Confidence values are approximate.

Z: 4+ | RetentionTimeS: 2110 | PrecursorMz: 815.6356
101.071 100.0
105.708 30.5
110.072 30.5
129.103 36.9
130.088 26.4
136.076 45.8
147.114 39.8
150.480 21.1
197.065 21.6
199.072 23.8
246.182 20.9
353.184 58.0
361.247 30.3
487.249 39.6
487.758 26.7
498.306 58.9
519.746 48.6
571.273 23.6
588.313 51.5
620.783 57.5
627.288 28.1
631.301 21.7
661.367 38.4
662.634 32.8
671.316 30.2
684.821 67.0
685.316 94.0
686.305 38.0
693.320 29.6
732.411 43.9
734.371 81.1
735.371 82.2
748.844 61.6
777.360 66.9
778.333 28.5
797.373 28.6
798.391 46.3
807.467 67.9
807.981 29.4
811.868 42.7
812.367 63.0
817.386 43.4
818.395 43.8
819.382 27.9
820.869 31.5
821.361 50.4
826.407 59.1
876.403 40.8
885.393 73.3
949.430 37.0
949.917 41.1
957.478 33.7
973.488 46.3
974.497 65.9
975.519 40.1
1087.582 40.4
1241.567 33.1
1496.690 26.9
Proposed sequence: [-17.0265]-QLQAQHHPDMAQQGSEQSSTLNQAYHTLK
Confidence: confident
Runners-up: none close
Elemental formula: C137H211N43O48S
Precursor error: +0.6 ppm
Explained intensity: 59%
Bonds covered: 17 of 28
Protein: J-type co-chaperone JAC1, mitochondrial (JAC1, P53193)
Location: 42-70
Annotated peaks:
- 147.114: y1
- 361.247: y3
- 498.306: y4
- 661.367: y5
- 732.411: y6
- 974.497: y8
- 487.758: y8^2+
- 1087.582: y9
- 631.301: y17^3+
- 353.184: b3
- 826.407: b7
- 519.746: b9^2+
- 620.783: b11^2+
- 684.821: b12^2+
- 1496.690: b13
- 748.844: b13^2+
- 777.360: b14^2+
- 820.869: b15^2+
- 885.393: b16^2+
- 949.430: b17^2+
- 129.103: y1-H2O
- 130.088: y1-NH3
- 957.478: y8-NH3
- 671.316: b6-H2O
- 811.868: b15-H2O^2+
- 812.367: b15-NH3^2+
- 876.403: b16-H2O^2+
- 101.071: Imm-Q
- 110.072: Imm-H
- 136.076: Imm-Y
- 685.316: b12^2+ 13C

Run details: The sample was taken from Saccharomyces cerevisiae. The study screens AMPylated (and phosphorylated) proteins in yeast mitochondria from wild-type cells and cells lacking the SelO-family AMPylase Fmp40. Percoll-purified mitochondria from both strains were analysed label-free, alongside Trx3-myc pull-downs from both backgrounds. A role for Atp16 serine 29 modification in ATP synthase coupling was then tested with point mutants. The proteins underwent trypsin digestion. The spectra were recorded with HCD fragmentation.